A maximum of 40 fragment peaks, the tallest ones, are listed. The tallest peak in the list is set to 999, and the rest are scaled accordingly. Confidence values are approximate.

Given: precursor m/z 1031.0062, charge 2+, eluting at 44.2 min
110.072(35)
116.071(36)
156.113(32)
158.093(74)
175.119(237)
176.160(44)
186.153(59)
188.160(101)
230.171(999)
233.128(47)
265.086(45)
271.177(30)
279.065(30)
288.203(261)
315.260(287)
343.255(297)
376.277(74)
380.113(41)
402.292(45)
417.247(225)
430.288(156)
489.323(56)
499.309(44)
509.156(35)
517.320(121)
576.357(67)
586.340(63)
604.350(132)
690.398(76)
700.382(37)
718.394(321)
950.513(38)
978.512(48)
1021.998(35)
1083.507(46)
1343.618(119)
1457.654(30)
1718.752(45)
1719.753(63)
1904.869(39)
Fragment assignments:
175.119: y1 +R
288.203: y2 +L
417.247: y3 +E
1083.507: y9
1343.618: y11 +PY
1457.654: y12 +N
1718.752: y15 +SSS
343.255: b1 +[TMT6plex]-I
430.288: b2 +S
517.320: b3 +S
604.350: b4 +S
718.394: b5 +N
978.512: b7 +PY
158.093: y1-NH3
271.177: y2-NH3
499.309: b3-H2O
586.340: b4-H2O
700.382: b5-H2O
315.260: a1
402.292: a2
489.323: a3
576.357: a4
690.398: a5
950.513: a7
1021.998: parent-H2O²⁺
265.086: int TM[Dioxidation]
279.065: int M[Dioxidation]D
380.113: int TM[Dioxidation]D
509.156: int TM[Dioxidation]DE
230.171: cleaved tag
1719.753: y15 iso1
Plausible peptides:
1) [TMT6plex]-ISSSNPYSTVTM[Dioxidation]DELR: 0.80
Measured neutral mass: 2059.998 Da

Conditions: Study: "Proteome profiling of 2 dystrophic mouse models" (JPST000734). The biological material was derived from Mus musculus. Sample conditions: strain: C57BL/6 background; material: tibialis anterior muscle; health: mixed: healthy and Duchenne muscular dystrophy models; time: 80 weeks of age; multiplexed genotypes: wild type, mdx, mdx52 (3 mice each); fraction: IEF fraction 39. Protein cleavage by trypsin. MS2 spectra: HCD, acquired on Q Exactive.